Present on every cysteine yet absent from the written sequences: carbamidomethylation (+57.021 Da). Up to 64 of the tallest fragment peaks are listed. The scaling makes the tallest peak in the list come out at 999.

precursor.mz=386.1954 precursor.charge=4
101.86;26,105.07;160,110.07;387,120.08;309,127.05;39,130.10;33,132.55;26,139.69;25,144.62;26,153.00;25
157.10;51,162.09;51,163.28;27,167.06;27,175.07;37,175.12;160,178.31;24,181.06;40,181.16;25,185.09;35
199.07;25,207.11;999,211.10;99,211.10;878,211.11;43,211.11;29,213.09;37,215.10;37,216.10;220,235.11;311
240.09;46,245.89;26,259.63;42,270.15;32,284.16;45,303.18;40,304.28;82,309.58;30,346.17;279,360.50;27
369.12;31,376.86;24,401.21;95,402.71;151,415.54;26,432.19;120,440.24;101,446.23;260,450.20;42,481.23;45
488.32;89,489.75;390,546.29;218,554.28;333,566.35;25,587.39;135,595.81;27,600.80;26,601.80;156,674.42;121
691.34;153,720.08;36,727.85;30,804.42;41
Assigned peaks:
- 175.12: y1
- 303.18: y2
- 440.24: y3
- 554.28: y4
- 691.34: y5
- 346.17: y5^2
- 804.42: y6
- 402.71: y6^2
- 446.23: y7^2
- 489.75: y8^2
- 546.29: y9^2
- 235.11: b2
- 450.20: b4
- 481.23: y8-NH3^2
- 601.80: y10-NH3^2
- 432.19: b4-H2O
- 207.11: a2
- 175.07: int. SS
- 216.10: int. SQ
- 110.07: imm. H
- 120.08: imm. F
Shortlist:
- SFSQISSLHNHQR at M+1 (probable)
Precursor neutral mass: 1540.752 Da (M+1 peak); Stretches of unproven order: S1-F2, S3-Q4

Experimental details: Sample origin: Homo sapiens. The sample: strain: U2OS; material: cells; extract: SUMO-modified peptides enriched; method: Q Exactive HF, fractionated; fraction: fraction 6. Protease used: trypsin. Fragmentation was done with HCD.